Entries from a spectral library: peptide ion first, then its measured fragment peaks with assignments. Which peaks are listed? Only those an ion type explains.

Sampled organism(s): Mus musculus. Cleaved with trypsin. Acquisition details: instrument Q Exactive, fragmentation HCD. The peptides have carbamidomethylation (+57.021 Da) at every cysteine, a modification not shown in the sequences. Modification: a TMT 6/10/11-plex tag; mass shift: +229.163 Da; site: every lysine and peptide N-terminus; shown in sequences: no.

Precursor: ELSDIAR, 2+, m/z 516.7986
<pre>
858.47 | 4 (b(6));
787.44 | 16 (b(5));
759.44 | 3 (a(5));
674.35 | 100 (b(4));
656.34 | 5 (b(4)-H2O);
561.30 | 4 (y(5));
559.33 | 9 (b(3));
541.32 | 3 (b(3)-H2O);
531.33 | 2 (a(3));
507.79 | 2 (parent-H2O++);
474.27 | 5 (y(4));
472.30 | 12 (b(2));
457.24 | 3 (y(4)-NH3);
444.30 | 5 (a(2));
387.19 | 2 (int. SDIA);
359.24 | 77 (y(3));
359.21 | 29 (b(1));
342.21 | 6 (y(3)-NH3);
331.22 | 13 (a(1));
316.15 | 5 (int. LSD);
298.14 | 2 (int. LSD-H2O);
246.16 | 6 (y(2));
230.17 | 30 (intact tag);
229.13 | 12 (y(2)-NH3);
229.12 | 2 (int. DI);
201.12 | 2 (int. LS);
185.13 | 5 (int. IA);
175.12 | 98 (y(1));
158.09 | 29 (y(1)-NH3);
157.13 | 4 (int. IA-CO);
157.11 | 5 (y(1)-H2O);
112.09 | 12 (imm(R-NH3))
</pre>
Match probability: 85%

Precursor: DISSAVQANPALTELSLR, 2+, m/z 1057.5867
<pre>
1769.98 | 3 (y(17));
1656.90 | 6 (y(16));
1569.87 | 4 (y(15));
1482.83 | 3 (y(14));
1411.79 | 8 (y(13));
1312.72 | 9 (y(12));
1295.70 | 5 (y(12)-NH3);
1184.66 | 13 (y(11));
1115.59 | 14 (b(9));
1113.63 | 7 (y(10));
1096.61 | 3 (y(10)-NH3);
1049.08 | 6 (parent-NH3++);
1001.54 | 11 (b(8));
999.58 | 24 (y(9));
982.56 | 2 (y(9)-NH3);
930.51 | 19 (b(7));
902.52 | 4 (y(8));
831.49 | 4 (y(7));
802.45 | 26 (b(6));
774.46 | 5 (a(6));
718.41 | 7 (y(6));
703.38 | 45 (b(5));
685.37 | 15 (b(5)-H2O);
675.39 | 12 (a(5));
632.35 | 28 (b(4));
617.36 | 4 (y(5));
614.33 | 15 (b(4)-H2O);
604.35 | 8 (a(4));
545.31 | 21 (b(3));
527.30 | 5 (b(3)-H2O);
517.32 | 5 (a(3));
512.27 | 3 (int. PALTE);
488.32 | 18 (y(4));
458.28 | 27 (b(2));
430.29 | 22 (a(2));
375.23 | 5 (y(3));
345.20 | 100 (b(1));
288.20 | 4 (y(2));
282.18 | 3 (int. PAL);
271.18 | 3 (y(2)-NH3);
231.10 | 3 (int. TE);
230.17 | 31 (intact tag);
201.12 | 3 (int. IS);
175.12 | 23 (y(1));
173.13 | 3 (int. IS-CO);
169.10 | 6 (int. PA);
158.09 | 5 (y(1)-NH3);
141.10 | 3 (int. PA-CO)
</pre>
Match probability: 99%

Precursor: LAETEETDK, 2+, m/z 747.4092
<pre>
1151.56 | 5 (y(8));
1118.55 | 10 (b(8));
1080.53 | 2 (y(7));
951.48 | 6 (y(6));
902.46 | 10 (b(6));
850.43 | 2 (y(5));
773.43 | 5 (b(5));
738.40 | 2 (parent-H2O++);
721.39 | 5 (y(4));
644.38 | 6 (b(4));
616.38 | 1 (a(4));
592.35 | 8 (y(3));
543.33 | 15 (b(3));
515.34 | 7 (a(3));
491.30 | 6 (y(2));
414.29 | 13 (b(2));
386.30 | 2 (a(2));
376.28 | 56 (y(1));
343.25 | 25 (b(1));
315.26 | 20 (a(1));
230.17 | 100 (intact tag)
</pre>
Match probability: 99%